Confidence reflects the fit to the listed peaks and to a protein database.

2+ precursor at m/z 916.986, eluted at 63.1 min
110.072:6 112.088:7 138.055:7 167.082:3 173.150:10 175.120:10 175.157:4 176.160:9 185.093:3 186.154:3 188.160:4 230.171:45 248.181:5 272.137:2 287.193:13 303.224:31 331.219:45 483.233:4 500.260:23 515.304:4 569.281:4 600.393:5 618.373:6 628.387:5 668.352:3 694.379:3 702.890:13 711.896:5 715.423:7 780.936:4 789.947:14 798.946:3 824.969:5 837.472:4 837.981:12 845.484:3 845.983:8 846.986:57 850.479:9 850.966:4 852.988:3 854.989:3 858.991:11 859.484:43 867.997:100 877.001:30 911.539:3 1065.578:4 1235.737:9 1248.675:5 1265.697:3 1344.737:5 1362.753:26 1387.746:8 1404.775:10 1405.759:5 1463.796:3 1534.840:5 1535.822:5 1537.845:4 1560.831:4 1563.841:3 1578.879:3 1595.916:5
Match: [TMT6plex]-TPSISPVRVS[Phospho]PNNR
Certainty: very high, 99%
Also possible: nothing close
Mods: a TMT 6/10/11-plex tag on the N-terminus and phosphorylation on S10; Elemental formula: C72[13C]4H131N23[15N]O26P; Theoretical neutral mass: 1831.9509 Da; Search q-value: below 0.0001; Protein: Catenin delta-2 (Ctnnd2, O35927); Position in protein: 1078-1091; Residues the ladder does not order: P2-S3, P6-V7, R8-S10, P11-N13
Matched peaks: R-NH3 immonium 112.088, y1 175.120, cleaved tag 230.171, y2-NH3 272.137, a1 303.224, b1 331.219, y4-NH3 483.233, y4 500.260, b3 515.304, y5-H3PO4 569.281, a4 600.393, b10-H3PO4++ 618.373, b4 628.387, y6-H3PO4 668.352, y13-H3PO4++ 702.890, b5 715.423, b13-H3PO4++ 780.936, precursor-H3PO4++ 867.997, b7 911.539, b10-H3PO4 1235.737, y13-H3PO4 1404.775

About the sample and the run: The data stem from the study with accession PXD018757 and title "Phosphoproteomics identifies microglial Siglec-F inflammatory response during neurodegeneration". Taxon: Mus musculus. Urea lysis, trypsin digestion, TMT 6/10-plex labelling, pTyr IP plus IMAC, pSer/pThr motif IP, high-pH fractionation, Fe-NTA; nanoLC-MS/MS on Q Exactive Plus/HF-X Orbitrap, HCD. Sample details: method: TMT labelled, phosphopeptide enrichment, LC-MS/MS. Proteolytic enzyme: trypsin. Fragmented using HCD.